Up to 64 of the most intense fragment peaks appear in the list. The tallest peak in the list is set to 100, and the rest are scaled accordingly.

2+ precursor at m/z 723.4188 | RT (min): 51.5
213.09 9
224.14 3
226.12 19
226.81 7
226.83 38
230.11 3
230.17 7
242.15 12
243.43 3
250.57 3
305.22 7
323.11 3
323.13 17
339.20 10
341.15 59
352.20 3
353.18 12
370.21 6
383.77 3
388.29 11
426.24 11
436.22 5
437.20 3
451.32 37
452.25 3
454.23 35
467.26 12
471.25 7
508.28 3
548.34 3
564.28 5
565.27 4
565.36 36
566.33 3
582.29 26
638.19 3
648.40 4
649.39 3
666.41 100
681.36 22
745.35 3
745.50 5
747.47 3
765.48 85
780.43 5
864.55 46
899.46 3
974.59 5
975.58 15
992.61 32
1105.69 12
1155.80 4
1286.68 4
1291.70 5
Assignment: DPQLQVVTNK[+304.2071] (0.99)
Modifications: a TMTpro tag on K10; Theoretical neutral mass: 1444.8210 Da; Share of listed intensity explained: 83%; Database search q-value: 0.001; Order taken from the database: D1-P2
Explained peaks:
213.09 9 b2
224.14 3 unassigned
226.12 19 PQ internal
226.81 7 unassigned
226.83 38 unassigned
230.11 3 unassigned
230.17 7 unassigned
242.15 12 QL internal
243.43 3 unassigned
250.57 3 unassigned
305.22 7 tag ion
323.11 3 unassigned
323.13 17 b3-H2O
339.20 10 PQL internal
341.15 59 b3
352.20 3 unassigned
353.18 12 unassigned
370.21 6 QLQ internal
383.77 3 unassigned
388.29 11 unassigned
426.24 11 a4
436.22 5 b4-H2O
437.20 3 b4-NH3
451.32 37 y1
452.25 3 unassigned
454.23 35 b4
467.26 12 PQLQ internal
471.25 7 unassigned
508.28 3 unassigned
548.34 3 y2-NH3
564.28 5 b5-H2O
565.27 4 b5-NH3
565.36 36 y2
566.33 3 PQLQV internal
582.29 26 b5
638.19 3 unassigned
648.40 4 y3-H2O
649.39 3 y3-NH3
666.41 100 y3
681.36 22 b6
745.35 3 unassigned
745.50 5 unassigned
747.47 3 y4-H2O
765.48 85 y4
780.43 5 b7
864.55 46 y5
899.46 3 unassigned
974.59 5 y6-H2O
975.58 15 y6-NH3
992.61 32 y6
1105.69 12 y7
1155.80 4 unassigned
1286.68 4 unassigned
1291.70 5 unassigned

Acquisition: The digest was prepared with trypsin. Instrument = Orbitrap Fusion Lumos.